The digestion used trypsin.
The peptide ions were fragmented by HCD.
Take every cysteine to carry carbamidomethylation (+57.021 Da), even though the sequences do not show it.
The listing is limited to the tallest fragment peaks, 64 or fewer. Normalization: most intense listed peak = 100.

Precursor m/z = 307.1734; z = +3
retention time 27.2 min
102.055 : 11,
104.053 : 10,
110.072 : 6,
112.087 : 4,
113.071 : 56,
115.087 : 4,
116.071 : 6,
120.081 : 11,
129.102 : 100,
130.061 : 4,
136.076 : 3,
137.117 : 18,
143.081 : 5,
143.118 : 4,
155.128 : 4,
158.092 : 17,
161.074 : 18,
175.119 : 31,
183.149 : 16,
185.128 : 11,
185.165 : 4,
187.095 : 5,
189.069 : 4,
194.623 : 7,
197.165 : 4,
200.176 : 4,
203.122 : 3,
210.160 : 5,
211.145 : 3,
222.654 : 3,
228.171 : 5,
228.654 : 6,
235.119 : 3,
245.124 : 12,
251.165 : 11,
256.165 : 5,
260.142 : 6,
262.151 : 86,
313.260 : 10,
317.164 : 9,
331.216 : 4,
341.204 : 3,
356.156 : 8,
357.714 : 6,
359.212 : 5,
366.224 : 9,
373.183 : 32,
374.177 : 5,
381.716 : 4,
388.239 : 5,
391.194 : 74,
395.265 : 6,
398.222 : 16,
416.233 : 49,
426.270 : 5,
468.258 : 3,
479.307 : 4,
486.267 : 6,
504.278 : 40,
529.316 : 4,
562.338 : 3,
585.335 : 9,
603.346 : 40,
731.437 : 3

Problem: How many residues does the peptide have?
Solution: Length: 8 residues.

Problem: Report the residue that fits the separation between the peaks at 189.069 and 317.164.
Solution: The spacing of 128.095 matches lysine (K), whose residue mass is 128.095.

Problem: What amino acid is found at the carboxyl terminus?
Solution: R = arginine.

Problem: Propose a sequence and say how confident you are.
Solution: GMKVIESR [0.99]

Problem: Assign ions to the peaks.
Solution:
| m/z | ion |
|---|---|
| 102.055 | immonium E |
| 104.053 | immonium M |
| 112.087 | immonium R-NH3 |
| 158.092 | y1-NH3+ |
| 161.074 | a2+ |
| 175.119 | y1+ |
| 187.095 | y3-H2O++ |
| 189.069 | b2+ |
| 200.176 | KV-CO internal |
| 228.171 | KV internal |
| 245.124 | y2-NH3+ |
| 260.142 | MK internal |
| 262.151 | y2+ |
| 317.164 | b3+ |
| 357.714 | y6-NH3++ |
| 359.212 | MKV internal |
| 366.224 | y6++ |
| 373.183 | y3-H2O+ |
| 388.239 | a4+ |
| 391.194 | y3+ |
| 398.222 | b4-H2O+ |
| 416.233 | b4+ |
| 486.267 | y4-H2O+ |
| 504.278 | y4+ |
| 529.316 | b5+ |
| 585.335 | y5-H2O+ |
| 603.346 | y5+ |
| 731.437 | y6+ |

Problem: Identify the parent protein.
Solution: Tropomyosin alpha-1 chain (TPM1, P09493), residues 126 to 133.

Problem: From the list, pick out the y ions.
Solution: y1, y2, y3, y4, y5 and y6.